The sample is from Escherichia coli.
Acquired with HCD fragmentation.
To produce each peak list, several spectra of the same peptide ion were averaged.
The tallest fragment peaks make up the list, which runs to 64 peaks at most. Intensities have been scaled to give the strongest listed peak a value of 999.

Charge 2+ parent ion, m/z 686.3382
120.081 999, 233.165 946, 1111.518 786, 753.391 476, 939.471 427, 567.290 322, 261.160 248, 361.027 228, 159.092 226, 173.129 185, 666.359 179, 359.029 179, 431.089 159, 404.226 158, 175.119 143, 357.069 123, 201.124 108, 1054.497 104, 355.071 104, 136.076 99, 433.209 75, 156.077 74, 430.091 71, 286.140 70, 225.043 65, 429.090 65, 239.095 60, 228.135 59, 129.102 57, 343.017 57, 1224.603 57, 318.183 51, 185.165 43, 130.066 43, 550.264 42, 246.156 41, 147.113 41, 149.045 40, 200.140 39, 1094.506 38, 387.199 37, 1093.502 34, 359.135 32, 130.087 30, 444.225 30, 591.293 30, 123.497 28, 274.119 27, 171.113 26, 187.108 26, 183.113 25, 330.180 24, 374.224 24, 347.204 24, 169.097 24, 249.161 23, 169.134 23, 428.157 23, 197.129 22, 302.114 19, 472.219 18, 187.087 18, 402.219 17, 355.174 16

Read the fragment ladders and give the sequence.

In neutral form, the 2+ precursor at m/z 686.3382 has a mass of 1370.662 Da.

y ions: C-terminus first, starting mass water plus a proton (19.018):
y1 175.119: +156.101 = R
y2 246.156: +71.037 = A
y3 347.204: +101.048 = T
y4 404.226: +57.022 = G
y5 567.290: +163.064 = Y
y6 666.359: +99.069 = V
y7 753.391: +87.032 = S
y8 939.471: +186.080 = W
y9 1054.497: +115.026 = D
y10 1111.518: +57.021 = G
y11 1224.603: +113.085 = L/I
Step from the last y ion to MH+: 147.07 = F

b ladder (N-terminus first), start = proton (1.007):
b2 261.160: +260.153 = perhaps F + L/I (order unknown)
b3 318.183: +57.023 = G
b4 433.209: +115.026 = D

The spectrum matches FLGDWSVYGTAR, whose calculated mass is 1370.662 Da. The steps do not tell L from I, so the letters chosen there are not shown by the ladders.

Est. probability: 99%
Peak annotations: 175.119 y1, 246.156 y2, 347.204 y3, 404.226 y4, 567.290 y5, 666.359 y6, 753.391 y7, 939.471 y8, 1054.497 y9, 1111.518 y10, 1224.603 y11, 261.160 b2, 318.183 b3, 433.209 b4, 330.180 y3-NH3, 387.199 y4-NH3, 550.264 y5-NH3, 1093.502 y10-H2O, 233.165 a2, 169.097 internal SV-H2O, 171.113 internal LG, 187.108 internal SV, 274.119 internal WS, 286.140 internal LGD, 302.114 internal DW, 359.135 internal GDW, 472.219 internal LGDW, 120.081 imm(F), 136.076 imm(Y), 159.092 imm(W), 1094.506 y10-H2O 13C